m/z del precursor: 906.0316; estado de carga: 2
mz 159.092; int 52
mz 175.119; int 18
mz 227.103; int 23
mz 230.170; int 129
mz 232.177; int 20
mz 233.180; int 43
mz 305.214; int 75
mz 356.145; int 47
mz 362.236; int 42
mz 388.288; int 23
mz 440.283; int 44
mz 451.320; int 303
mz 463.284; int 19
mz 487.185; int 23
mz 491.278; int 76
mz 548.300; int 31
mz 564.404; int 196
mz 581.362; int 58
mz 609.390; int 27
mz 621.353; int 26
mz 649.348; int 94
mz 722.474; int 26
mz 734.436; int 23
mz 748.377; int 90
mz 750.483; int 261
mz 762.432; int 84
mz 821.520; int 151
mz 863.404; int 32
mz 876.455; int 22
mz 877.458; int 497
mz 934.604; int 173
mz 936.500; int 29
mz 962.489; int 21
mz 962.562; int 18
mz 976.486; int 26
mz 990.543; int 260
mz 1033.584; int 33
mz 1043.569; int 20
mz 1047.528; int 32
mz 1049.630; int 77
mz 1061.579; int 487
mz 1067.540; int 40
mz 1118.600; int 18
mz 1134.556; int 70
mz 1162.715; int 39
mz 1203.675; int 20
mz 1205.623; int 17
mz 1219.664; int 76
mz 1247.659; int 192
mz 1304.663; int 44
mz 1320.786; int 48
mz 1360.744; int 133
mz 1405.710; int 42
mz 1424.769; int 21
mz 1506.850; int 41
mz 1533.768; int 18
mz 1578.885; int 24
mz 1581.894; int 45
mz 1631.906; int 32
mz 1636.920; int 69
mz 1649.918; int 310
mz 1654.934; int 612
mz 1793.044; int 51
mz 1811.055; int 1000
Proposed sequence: [+304.2071]-GEGTLDLAWLK[+304.2071] (0.99)
PTMs: a TMTpro tag on the N-terminus and a TMTpro tag on K11 | Molecular formula: C71[13C]14H137N15[15N]4O23 | Calculated monoisotopic mass: 1810.0486 Da | Bonds covered: 10 of 10 | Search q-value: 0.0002 | From protein: Plexin-A4 (Plxna4, D3ZES7) | Position in protein: 376-386 | Protein's organism: Rattus norvegicus | Observed mass: 1810.049 Da | Order not fixed by the main ion series: none
Matched peaks: W immonium (159.09), cleaved tag (305.21), b1 (362.24), y1 (451.32), a2 (463.28), b2 (491.28), b3 (548.30), y2 (564.40), a4 (621.35), b4 (649.35), a5 (734.44), y3 (750.48), b5 (762.43), y4 (821.52), b6 (877.46), y5 (934.60), b7 (990.54), a8 (1033.58), b8-18 (1043.57), y6 (1049.63), b8 (1061.58), y7 (1162.72), a9 (1219.66), b9 (1247.66), y9 (1320.79), b10 (1360.74), prec (1811.06)
Probably co-isolated: [+304.2071]-IYPEEMIQTGISAIDGMNSIAR, charge 3, m/z 905.13; its peaks: y1 (175.12), b2 (581.36), y7 (748.38), y8 (863.40), b5 (936.50), y9 (976.49), y10 (1047.53), b6 (1067.54), y11 (1134.56), y13 (1304.66), y14 (1405.71), y15 (1533.77)

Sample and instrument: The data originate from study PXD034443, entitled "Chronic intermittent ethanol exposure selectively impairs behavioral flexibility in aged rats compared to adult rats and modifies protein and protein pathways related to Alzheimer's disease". The material is from Rattus norvegicus. The sample: material: hippocampus; time: young adult (8 weeks old at start); tmt mix: ethanol gavage and water gavage rats; fraction: 7. The protein sample was treated with trypsin for digestion. Recorded on Q Exactive HF.